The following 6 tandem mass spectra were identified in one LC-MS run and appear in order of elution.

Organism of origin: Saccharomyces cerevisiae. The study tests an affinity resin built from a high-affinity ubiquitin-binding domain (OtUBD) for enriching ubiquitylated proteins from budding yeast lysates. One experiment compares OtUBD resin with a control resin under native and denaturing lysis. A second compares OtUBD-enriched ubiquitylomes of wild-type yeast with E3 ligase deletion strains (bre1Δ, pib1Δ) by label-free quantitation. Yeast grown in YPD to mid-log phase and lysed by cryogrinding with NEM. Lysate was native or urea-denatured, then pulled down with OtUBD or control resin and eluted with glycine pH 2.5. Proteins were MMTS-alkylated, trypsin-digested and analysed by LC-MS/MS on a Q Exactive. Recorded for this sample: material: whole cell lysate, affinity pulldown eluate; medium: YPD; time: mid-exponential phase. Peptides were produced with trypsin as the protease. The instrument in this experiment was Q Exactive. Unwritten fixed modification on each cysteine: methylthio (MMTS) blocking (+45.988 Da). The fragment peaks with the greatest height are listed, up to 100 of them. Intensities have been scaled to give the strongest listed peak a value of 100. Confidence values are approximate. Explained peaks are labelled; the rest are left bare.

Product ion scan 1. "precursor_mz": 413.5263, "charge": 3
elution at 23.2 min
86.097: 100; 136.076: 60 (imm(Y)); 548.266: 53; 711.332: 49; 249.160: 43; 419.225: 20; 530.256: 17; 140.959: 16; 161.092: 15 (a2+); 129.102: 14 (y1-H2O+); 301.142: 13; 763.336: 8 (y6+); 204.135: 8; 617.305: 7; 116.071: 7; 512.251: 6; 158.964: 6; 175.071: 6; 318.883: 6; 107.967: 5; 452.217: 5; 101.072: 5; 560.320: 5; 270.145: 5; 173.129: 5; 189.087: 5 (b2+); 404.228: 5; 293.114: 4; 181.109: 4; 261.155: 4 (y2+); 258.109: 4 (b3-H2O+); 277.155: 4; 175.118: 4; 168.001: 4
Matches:
1. TSSTVYSHDNK [0.90]
Error: -0.3 ppm; Cleavages seen: 3 of 10

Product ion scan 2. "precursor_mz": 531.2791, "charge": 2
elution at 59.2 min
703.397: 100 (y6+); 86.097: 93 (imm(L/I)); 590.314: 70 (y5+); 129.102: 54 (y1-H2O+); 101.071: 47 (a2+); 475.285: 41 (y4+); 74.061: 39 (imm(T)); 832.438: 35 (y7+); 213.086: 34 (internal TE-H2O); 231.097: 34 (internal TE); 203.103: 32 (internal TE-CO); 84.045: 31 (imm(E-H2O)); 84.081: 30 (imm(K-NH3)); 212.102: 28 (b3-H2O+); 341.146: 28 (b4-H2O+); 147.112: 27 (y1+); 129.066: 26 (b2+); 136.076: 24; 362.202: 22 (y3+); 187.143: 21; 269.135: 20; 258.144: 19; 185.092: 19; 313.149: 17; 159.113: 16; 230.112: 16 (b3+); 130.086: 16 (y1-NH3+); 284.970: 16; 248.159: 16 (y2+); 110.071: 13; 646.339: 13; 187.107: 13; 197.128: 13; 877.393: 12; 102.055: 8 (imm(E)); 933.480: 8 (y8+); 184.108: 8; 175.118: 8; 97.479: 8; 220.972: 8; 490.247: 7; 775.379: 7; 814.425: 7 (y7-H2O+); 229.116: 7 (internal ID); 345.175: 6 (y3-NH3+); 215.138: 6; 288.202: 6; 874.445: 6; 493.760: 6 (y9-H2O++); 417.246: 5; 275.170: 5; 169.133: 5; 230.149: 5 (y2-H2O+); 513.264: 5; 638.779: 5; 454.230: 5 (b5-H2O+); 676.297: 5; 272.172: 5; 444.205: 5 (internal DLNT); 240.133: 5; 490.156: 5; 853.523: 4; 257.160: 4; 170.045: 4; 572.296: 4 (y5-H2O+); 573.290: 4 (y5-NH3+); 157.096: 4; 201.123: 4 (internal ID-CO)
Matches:
1. GATEIDLNTK [0.99]
Error: +3.4 ppm; Cleavages seen: 8 of 9

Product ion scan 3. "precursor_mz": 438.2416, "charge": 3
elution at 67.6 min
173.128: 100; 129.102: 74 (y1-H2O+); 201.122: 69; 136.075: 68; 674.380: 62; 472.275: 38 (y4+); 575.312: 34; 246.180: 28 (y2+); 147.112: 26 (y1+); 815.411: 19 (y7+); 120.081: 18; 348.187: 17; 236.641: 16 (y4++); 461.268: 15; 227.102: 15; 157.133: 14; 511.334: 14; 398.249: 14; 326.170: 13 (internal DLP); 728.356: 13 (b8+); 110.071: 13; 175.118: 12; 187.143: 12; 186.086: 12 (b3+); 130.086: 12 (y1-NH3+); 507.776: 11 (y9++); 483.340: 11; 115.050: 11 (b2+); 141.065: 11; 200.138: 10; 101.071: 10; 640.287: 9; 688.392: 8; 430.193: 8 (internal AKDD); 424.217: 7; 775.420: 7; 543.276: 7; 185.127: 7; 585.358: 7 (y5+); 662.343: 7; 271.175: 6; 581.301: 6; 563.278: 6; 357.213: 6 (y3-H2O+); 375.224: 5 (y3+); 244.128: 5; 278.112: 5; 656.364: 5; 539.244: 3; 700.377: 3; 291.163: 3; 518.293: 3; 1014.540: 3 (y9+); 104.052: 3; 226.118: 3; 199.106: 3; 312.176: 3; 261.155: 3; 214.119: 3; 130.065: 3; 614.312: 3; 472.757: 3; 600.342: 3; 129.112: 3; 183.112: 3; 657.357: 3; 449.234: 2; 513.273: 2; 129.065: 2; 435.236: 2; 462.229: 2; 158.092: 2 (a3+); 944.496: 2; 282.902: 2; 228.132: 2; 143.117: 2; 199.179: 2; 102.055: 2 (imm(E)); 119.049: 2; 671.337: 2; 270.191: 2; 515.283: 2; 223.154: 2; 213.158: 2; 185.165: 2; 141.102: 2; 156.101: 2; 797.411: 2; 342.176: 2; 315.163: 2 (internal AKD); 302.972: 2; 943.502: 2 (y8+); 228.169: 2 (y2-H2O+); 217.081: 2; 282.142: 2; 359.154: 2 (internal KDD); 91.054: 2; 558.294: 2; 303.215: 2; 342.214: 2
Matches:
1. GGAIAKDDLPEVK [0.99]
Error: -0.3 ppm; Cleavages seen: 10 of 12

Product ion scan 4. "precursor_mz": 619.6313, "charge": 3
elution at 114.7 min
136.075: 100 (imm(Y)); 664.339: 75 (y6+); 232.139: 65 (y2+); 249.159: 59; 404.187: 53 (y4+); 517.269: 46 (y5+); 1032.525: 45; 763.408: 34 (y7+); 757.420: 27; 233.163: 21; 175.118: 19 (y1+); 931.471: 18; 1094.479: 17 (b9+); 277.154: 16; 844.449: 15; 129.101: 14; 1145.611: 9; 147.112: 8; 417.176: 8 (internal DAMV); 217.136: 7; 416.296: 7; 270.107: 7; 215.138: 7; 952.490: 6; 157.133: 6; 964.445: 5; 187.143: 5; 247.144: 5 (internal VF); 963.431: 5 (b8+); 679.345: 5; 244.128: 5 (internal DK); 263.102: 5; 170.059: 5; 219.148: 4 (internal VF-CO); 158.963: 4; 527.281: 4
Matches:
1. LDKEQYDAMVFIGDGR [0.90]
Error: -2.9 ppm; Cleavages seen: 7 of 15
Further peaks fit a co-eluting peptide: YLFDTAITSSPEDIKR (3+, m/z 619.32): b2+ 277.154, y3+ 416.296, y6+ 757.420, y7+ 844.449, y9+ 1032.525, y10+ 1145.611

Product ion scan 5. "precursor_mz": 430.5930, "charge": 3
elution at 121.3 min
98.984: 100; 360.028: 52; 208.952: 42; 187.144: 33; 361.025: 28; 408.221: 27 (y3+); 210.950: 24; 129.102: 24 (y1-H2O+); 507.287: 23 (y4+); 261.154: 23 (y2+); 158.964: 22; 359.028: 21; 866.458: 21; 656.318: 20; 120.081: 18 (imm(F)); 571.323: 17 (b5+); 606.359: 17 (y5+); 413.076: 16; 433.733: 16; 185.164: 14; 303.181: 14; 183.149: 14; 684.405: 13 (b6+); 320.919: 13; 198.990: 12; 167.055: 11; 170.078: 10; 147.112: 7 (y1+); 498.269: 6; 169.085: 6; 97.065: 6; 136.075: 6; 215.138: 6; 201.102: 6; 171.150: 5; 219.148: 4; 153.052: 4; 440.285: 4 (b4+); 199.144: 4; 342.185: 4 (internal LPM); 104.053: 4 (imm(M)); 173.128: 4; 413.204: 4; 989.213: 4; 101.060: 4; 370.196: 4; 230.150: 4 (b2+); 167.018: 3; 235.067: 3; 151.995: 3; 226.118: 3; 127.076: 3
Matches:
1. TKLPMIVVFNK [0.99]
Error: -0.4 ppm; Cleavages seen: 8 of 10

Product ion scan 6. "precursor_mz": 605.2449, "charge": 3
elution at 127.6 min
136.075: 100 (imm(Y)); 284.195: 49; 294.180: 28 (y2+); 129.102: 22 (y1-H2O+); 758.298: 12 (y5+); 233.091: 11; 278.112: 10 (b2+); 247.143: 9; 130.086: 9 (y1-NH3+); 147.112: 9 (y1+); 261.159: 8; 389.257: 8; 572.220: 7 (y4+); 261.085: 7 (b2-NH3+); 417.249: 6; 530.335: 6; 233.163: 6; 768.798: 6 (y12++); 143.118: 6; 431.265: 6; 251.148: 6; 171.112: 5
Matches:
1. YNFDDESGKWCEFK [0.90]
Error: +0.3 ppm; Cleavages seen: 5 of 13